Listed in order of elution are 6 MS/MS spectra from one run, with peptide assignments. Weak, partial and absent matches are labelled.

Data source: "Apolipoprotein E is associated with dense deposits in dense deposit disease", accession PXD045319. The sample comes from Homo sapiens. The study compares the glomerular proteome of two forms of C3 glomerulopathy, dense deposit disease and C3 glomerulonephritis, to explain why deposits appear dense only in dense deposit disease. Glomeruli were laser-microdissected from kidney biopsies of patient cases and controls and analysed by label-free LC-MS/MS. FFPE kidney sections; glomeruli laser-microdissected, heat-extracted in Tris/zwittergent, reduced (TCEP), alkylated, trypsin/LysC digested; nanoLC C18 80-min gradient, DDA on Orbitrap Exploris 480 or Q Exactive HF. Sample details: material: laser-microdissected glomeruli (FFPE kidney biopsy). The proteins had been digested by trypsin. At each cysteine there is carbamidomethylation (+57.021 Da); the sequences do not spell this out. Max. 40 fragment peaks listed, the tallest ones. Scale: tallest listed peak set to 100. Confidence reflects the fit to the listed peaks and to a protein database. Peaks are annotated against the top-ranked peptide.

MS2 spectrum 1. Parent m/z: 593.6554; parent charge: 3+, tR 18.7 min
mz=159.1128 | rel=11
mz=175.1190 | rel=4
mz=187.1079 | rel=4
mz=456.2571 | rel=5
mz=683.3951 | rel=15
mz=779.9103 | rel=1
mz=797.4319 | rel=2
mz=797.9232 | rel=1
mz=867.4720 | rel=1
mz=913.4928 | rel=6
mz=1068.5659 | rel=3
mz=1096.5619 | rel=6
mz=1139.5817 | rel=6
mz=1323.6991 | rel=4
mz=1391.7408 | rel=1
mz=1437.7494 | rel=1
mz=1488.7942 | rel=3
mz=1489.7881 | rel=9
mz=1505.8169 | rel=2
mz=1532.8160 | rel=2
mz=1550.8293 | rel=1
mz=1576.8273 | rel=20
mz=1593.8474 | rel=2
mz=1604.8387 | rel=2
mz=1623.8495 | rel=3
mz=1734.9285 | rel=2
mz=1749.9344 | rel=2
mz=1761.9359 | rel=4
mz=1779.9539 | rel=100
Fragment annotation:
175.1190 y1
456.2571 y4
683.3951 y6
913.4928 y8
1139.5817 y10
1505.8169 y13
187.1079 b2
1096.5619 b10
1323.6991 b12
1604.8387 b15
1391.7408 y12-NH3
1488.7942 y13-NH3
159.1128 a2
1068.5659 a10
What it could be:
1. SVSPLRPETEARPPSR, probability 90%
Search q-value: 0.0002
Source protein: Isoform 2 of Synaptopodin (SYNPO, Q8N3V7-2)

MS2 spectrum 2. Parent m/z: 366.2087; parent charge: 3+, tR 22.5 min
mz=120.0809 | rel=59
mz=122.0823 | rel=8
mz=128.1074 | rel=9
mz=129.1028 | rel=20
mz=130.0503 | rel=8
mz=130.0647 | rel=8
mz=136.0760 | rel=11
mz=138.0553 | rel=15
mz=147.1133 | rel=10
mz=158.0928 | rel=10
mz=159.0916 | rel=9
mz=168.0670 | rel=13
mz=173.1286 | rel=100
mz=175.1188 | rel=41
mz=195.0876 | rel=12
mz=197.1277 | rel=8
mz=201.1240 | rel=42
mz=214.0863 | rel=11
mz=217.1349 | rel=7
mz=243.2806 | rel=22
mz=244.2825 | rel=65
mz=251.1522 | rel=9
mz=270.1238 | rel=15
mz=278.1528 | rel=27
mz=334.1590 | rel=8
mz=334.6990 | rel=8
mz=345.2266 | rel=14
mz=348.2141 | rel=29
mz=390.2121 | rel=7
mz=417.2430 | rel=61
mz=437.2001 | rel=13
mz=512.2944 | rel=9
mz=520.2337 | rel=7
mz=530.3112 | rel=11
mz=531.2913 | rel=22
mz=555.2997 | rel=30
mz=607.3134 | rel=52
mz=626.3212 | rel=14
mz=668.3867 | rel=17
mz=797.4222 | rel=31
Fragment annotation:
175.1188 y1
555.2997 y5
278.1528 y5++
668.3867 y6
334.6990 y6++
797.4222 y7
201.1240 b2
158.0928 y1-NH3
390.2121 y7-H2O++
173.1286 a2
What it could be:
1. VTVEIHGVSR, probability 99%
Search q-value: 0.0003
Source protein: 1-phosphatidylinositol 4,5-bisphosphate phosphodiesterase delta-1 (PLCD1, P51178)

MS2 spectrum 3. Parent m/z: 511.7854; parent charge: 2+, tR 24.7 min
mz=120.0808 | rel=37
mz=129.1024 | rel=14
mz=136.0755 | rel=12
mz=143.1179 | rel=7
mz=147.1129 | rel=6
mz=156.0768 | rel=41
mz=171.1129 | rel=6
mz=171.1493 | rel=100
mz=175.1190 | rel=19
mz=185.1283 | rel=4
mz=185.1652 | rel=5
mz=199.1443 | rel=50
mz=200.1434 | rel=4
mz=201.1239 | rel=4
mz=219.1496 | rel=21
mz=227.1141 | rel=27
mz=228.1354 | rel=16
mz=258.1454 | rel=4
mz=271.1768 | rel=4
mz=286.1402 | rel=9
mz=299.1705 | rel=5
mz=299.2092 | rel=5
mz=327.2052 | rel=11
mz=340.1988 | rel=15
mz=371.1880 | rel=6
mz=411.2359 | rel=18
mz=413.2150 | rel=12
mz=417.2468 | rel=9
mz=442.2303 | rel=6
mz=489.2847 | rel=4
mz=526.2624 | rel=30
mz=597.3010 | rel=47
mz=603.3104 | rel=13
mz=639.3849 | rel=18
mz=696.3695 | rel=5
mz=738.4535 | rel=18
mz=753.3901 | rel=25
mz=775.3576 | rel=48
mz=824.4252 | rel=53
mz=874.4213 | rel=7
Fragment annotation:
147.1129 y1
824.4252 y7
199.1443 b2
129.1024 y1-H2O
171.1493 a2
What it could be:
1. VVSIHQDPK, probability 75%
2. anything else, probability 25%

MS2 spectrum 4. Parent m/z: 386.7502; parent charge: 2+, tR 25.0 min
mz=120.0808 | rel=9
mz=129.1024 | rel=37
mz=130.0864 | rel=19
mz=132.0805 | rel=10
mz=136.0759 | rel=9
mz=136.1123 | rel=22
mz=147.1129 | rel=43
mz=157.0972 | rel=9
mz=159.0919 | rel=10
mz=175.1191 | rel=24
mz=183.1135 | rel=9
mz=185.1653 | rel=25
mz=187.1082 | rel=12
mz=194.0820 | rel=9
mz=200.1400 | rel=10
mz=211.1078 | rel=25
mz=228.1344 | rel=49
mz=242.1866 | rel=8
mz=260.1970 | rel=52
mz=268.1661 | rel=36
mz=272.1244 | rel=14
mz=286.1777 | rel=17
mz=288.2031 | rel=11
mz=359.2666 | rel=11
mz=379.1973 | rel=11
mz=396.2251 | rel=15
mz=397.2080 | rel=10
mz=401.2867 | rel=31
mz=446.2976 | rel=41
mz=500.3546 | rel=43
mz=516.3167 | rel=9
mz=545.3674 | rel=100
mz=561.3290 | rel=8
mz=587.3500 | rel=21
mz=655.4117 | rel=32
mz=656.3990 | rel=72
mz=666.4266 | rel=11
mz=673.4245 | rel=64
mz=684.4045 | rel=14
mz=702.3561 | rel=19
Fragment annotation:
147.1129 y1
260.1970 y2
359.2666 y3
446.2976 y4
545.3674 y5
673.4245 y6
228.1344 b2
129.1024 y1-H2O
130.0864 y1-NH3
242.1866 y2-H2O
655.4117 y6-H2O
656.3990 y6-NH3
211.1078 b2-NH3
396.2251 b4-H2O
397.2080 b4-NH3
200.1400 a2
187.1082 VS internal
268.1661 VSV-H2O internal
286.1777 VSV internal
What it could be:
1. VQVSVLK, probability 99%
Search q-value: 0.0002
Source protein: Argininosuccinate synthase (ASS1, P00966)

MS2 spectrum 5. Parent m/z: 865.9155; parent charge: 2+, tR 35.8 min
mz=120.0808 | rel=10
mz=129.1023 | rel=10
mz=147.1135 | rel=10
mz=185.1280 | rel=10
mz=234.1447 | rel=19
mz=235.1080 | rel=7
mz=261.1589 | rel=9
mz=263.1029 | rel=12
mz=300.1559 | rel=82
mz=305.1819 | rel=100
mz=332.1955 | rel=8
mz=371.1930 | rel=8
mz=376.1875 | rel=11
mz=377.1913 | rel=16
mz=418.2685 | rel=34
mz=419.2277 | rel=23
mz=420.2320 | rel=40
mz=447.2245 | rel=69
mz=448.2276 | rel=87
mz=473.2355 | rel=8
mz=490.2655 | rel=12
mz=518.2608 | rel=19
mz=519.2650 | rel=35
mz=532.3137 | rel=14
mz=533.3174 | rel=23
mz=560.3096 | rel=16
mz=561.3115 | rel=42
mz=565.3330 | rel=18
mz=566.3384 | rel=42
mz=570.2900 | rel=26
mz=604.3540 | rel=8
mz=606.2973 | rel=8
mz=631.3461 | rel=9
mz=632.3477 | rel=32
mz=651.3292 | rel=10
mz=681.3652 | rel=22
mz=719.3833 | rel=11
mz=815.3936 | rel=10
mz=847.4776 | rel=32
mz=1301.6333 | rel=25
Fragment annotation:
147.1135 y1
261.1589 y2
376.1875 y3
473.2355 y4
570.2900 y5
815.3936 y8
1301.6333 y12
651.3292 y12++
129.1023 y1-H2O
120.0808 imm F
What it could be:
1. SSSPAPEFLASSPPDNK, probability 90%
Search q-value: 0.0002
Source protein: FERM, ARHGEF and pleckstrin domain-containing protein 1 (FARP1, Q9Y4F1)

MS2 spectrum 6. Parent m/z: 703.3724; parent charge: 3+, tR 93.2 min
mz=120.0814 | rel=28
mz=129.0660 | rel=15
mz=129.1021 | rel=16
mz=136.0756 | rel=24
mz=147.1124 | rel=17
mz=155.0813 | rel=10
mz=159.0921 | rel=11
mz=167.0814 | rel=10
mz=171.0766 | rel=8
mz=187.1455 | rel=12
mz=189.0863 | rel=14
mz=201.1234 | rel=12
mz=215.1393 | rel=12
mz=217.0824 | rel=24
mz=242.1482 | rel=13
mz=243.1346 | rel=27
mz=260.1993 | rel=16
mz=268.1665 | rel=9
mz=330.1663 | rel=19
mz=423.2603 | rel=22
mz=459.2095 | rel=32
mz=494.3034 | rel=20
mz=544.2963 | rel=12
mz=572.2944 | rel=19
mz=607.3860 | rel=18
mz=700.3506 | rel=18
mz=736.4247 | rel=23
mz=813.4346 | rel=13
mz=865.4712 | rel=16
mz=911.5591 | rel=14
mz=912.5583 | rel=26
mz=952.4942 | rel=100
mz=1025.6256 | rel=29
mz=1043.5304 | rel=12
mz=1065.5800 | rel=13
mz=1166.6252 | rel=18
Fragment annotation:
147.1124 y1
260.1993 y2
423.2603 y3
494.3034 y4
607.3860 y5
736.4247 y6
865.4712 y7
952.4942 y8
1065.5800 y9
1166.6252 y10
217.0824 b2
330.1663 b3
459.2095 b4
572.2944 b5
700.3506 b6
813.4346 b7
1043.5304 b9
129.1021 y1-H2O
189.0863 a2
544.2963 a5
187.1455 TL-CO internal
201.1234 LS internal
215.1393 TL internal
242.1482 IQ internal
243.1346 LE internal
136.0756 imm Y
What it could be:
1. TDLEIQLETLSEELAYLK, probability 99%
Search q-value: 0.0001
Source protein: Keratin, type I cytoskeletal 27 (KRT27, Q7Z3Y8)